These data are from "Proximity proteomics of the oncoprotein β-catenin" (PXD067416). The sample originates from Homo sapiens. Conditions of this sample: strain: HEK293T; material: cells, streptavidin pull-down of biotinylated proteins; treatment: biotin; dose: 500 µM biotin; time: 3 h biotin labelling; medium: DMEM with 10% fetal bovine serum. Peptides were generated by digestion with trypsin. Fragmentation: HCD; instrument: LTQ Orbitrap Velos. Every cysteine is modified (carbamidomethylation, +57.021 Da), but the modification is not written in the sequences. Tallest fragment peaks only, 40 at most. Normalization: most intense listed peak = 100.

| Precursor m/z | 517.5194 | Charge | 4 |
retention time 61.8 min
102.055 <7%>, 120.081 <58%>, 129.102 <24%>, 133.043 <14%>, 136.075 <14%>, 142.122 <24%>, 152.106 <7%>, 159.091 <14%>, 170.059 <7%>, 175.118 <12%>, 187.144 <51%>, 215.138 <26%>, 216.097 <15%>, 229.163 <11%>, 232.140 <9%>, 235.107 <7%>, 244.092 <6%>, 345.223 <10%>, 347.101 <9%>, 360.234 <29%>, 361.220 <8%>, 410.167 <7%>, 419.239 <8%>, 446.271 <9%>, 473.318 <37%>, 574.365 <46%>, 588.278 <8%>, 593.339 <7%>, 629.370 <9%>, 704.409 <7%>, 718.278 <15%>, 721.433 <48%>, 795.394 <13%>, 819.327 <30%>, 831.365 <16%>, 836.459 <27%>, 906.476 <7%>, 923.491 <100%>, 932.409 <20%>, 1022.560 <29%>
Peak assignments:
m/z 360.234: y3+
m/z 473.318: y4+
m/z 574.365: y5+
m/z 721.433: y6+
m/z 361.220: y6++
m/z 836.459: y7+
m/z 923.491: y8+
m/z 1022.560: y9+
m/z 215.138: b2+
m/z 932.409: b8+
m/z 129.102: y1-H2O+
m/z 704.409: y6-NH3+
m/z 187.144: a2+
m/z 216.097: int(TN)
m/z 244.092: int(NE)
m/z 347.101: int(GEC)
m/z 102.055: imm. E
m/z 120.081: imm. F
m/z 133.043: imm. C(cam)
Candidate: ITNEKGECIVSDFTIGRK (almost certain, 99%)
Chemical formula: C88H147N25O30S | Calculated monoisotopic mass: 2066.0466 Da | Error: +0.9 ppm | Share of listed intensity explained: 70% | Bond coverage: 9 of 17 | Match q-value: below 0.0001 | Protein's organism: Homo sapiens | Residues whose order the peaks leave open: I1-T2, N3-C8, G16-K18